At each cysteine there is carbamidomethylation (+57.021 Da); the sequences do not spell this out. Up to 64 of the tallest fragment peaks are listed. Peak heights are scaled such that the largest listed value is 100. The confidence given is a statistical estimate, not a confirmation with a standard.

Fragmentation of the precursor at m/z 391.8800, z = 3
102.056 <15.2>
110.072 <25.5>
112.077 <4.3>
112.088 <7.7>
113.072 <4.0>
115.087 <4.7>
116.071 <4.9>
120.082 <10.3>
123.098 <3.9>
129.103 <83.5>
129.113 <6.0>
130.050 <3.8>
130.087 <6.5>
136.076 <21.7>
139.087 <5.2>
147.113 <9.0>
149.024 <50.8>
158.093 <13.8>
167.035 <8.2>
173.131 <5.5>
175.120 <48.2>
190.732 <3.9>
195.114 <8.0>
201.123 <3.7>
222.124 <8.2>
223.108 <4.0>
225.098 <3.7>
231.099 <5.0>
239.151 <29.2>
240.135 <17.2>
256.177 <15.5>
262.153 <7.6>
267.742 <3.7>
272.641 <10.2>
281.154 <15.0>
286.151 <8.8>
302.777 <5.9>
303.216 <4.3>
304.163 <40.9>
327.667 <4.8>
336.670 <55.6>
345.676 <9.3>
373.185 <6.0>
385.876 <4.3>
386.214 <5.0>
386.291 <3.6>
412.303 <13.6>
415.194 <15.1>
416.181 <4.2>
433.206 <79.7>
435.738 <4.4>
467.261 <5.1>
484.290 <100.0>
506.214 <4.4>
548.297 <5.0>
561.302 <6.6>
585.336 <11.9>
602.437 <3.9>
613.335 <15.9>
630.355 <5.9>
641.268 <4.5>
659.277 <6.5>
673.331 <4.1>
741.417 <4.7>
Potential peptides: {"VRIDEKEER": "firm"}
Modified residues: none; Molecular formula: C48H84N16O18; Precursor error: +2.7 ppm; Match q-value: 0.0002; From protein: Roundabout guidance receptor 2 (Robo2, A0ABK0LCL0); Location: 172-180; Protein's organism: Rattus norvegicus; Measured neutral mass: 1172.618 Da; Residues the ladder does not order: V1-R2, I3-D4
Peak identities: 484.290 -> b4; 433.206 -> y3; 336.670 -> y5-H2O(2+); 175.120 -> y1; 304.163 -> y2; 239.151 -> b2-NH3; 613.335 -> b5; 256.177 -> b2; 102.056 -> immonium E; 415.194 -> y3-H2O; 281.154 -> y4(2+); 158.093 -> y1-NH3; 585.336 -> a5; 272.641 -> y4-NH3(2+); 345.676 -> y5(2+); 286.151 -> y2-H2O; 112.088 -> immonium R-NH3; 561.302 -> y4; 129.113 -> immonium R; 467.261 -> b4-NH3; 386.214 -> precursor-H2O(3+) iso1; 435.738 -> b7(2+); 385.876 -> precursor-H2O(3+); 416.181 -> y3-NH3

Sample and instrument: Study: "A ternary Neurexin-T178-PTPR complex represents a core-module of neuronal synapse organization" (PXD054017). The study covers Mus musculus and Rattus norvegicus. Protease for the digest: trypsin. Precursors were fragmented using HCD.